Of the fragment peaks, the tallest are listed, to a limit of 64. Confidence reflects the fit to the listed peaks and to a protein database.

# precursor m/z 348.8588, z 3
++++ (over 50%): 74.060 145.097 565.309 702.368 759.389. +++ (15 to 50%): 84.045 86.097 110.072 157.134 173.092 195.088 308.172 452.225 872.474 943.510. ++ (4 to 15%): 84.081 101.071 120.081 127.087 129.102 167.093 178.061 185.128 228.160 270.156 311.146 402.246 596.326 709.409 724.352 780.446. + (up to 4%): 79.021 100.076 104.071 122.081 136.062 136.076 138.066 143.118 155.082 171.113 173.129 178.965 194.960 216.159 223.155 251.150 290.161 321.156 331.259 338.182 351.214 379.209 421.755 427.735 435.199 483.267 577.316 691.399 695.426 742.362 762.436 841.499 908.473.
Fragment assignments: 338.182 y2 | 452.225 y3 | 565.309 y4 | 702.368 y5 | 759.389 y6 | 872.474 y7 | 943.510 y8 | 173.092 b2 | 321.156 y2-NH3 | 435.199 y3-NH3 | 742.362 y6-NH3 | 155.082 b2-H2O | 74.060 a1 | 145.097 a2 | 143.118 int IG-CO | 157.134 int AI-CO | 167.093 int GH-CO | 171.113 int IG | 185.128 int AI | 195.088 int GH | 223.155 int HI-CO | 251.150 int HI | 308.172 int IGH | 379.209 int AIGH | 86.097 imm L/I | 110.072 imm H | 136.076 imm Y
ID: TAIGHINRY (0.99)
Modifications: none
Molecular formula: C46H73N15O13
Calculated mass: 1043.5512 Da
Share of listed intensity explained: 79%
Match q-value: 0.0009
Species: Homo sapiens
Order not fixed by the main ion series: R8-Y9

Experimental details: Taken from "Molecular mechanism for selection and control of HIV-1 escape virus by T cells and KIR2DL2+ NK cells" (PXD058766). The study's record names Homo sapiens and Human immunodeficiency virus 1. Digestion enzyme: none used. The data come from Q Exactive HF.